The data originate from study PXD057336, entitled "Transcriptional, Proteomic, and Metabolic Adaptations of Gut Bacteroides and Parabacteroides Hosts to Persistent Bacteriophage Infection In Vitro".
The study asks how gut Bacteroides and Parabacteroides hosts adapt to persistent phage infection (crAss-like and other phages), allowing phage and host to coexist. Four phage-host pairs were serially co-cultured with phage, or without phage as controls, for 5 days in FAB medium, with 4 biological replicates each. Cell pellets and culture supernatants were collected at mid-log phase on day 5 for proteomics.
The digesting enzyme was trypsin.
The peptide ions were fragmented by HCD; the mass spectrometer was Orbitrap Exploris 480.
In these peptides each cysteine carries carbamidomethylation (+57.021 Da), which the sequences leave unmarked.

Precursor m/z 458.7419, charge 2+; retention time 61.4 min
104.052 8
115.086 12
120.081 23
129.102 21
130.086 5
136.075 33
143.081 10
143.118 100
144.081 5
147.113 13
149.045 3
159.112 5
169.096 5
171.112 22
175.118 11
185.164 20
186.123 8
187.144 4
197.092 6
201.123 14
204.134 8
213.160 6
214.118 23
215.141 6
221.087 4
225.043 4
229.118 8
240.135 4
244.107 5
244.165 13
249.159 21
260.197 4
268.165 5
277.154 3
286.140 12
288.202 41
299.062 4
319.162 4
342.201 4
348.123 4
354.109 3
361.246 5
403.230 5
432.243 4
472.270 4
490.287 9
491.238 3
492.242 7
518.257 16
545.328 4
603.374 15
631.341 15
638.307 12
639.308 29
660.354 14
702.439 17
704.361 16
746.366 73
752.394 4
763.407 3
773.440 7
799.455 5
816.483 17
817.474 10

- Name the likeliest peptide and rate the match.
  - GIDIDDIR | 99%

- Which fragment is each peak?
  143.12 a2 | 171.11 b2 | 175.12 y1 | 286.14 b3 | 288.20 y2 | 342.20 int(IDI) | 403.23 y3 | 518.26 y4 | 631.34 y5 | 746.37 y6
Probably mixed in: AAIDLIDGK [z=2] - 143.08 b2 | 147.11 y1 | 204.13 y2 | 319.16 y3 | 432.24 y4 | 545.33 y5 | 660.35 y6 | 773.44 y7